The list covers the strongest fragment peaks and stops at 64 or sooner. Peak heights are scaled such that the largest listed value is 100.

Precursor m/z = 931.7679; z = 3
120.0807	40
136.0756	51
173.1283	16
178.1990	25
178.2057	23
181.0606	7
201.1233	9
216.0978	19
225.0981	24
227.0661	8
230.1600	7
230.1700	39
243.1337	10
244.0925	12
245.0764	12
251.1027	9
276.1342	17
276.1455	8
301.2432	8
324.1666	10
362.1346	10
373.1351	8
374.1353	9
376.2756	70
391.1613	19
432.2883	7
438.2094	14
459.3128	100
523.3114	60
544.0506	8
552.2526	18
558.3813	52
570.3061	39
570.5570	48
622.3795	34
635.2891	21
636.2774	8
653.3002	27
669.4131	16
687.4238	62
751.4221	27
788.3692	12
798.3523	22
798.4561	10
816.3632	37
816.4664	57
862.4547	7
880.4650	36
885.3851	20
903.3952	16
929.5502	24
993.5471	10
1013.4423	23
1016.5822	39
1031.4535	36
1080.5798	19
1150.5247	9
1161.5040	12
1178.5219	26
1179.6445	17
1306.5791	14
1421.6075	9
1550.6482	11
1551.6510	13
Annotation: 120.0807 (immonium F); 136.0756 (immonium Y); 173.1283 (internal-SL-28); 201.1233 (internal-SL); 216.0978 (internal-NT); 225.0981 (b2); 227.0661 (internal-DE-18); 230.1700 (tag ion); 243.1337 (internal-LE); 244.0925 (internal-QD); 245.0764 (internal-DE); 251.1027 (internal-YS); 276.1342 (internal-QF); 324.1666 (b3); 373.1351 (internal-QDE); 376.2756 (y1); 391.1613 (internal-FQD); 438.2094 (b4); 459.3128 (y2-64); 523.3114 (y2); 552.2526 (b5); 558.3813 (y3-64); 622.3795 (y3); 635.2891 (b6-18); 636.2774 (b6-17); 653.3002 (b6); 687.4238 (y4-64); 751.4221 (y4); 788.3692 (a7); 798.3523 (b7-18); 816.3632 (b7); 816.4664 (y5-64); 862.4547 (y5-18); 880.4650 (y5); 885.3851 (b8-18); 903.3952 (b8); 929.5502 (y6-64); 993.5471 (y6); 1013.4423 (b9-18); 1016.5822 (y7-64); 1031.4535 (b9); 1080.5798 (y7); 1150.5247 (a10); 1161.5040 (b10-17); 1178.5219 (b10); 1179.6445 (y8-64); 1306.5791 (b11); 1421.6075 (b12); 1550.6482 (b13); 1551.6510 (b13 M+1)
Proposed sequence: HSVNNTYSQFQDEYSLEEVM[Oxidation]K[TMT6plex] 99%
Modified residues: oxidation on M20 and a TMT 6/10/11-plex tag on K21
Molecular formula: C118[13C]4H182N29[15N]O43S
Theoretical neutral mass: 2792.2802 Da
Mass error: +0.6 ppm
Explained intensity: 85%
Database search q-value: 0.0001
Protein: Sterol carrier protein 2 (Scp2, P32020)
Residues: 191-211
Measured neutral mass: 2792.282 Da

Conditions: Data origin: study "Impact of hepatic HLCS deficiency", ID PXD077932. The sample material stems from Mus musculus. Conditions of this sample: run type: fraction series; material: liver; genotype: Hlcs floxed; time: 24 h fasted; tmt mix: eGFP-injected control and iCre-injected Hlcs liver knockout; fraction: 10. Digestion enzyme: trypsin. The instrument in this experiment was Orbitrap Fusion Lumos; ions were fragmented by HCD.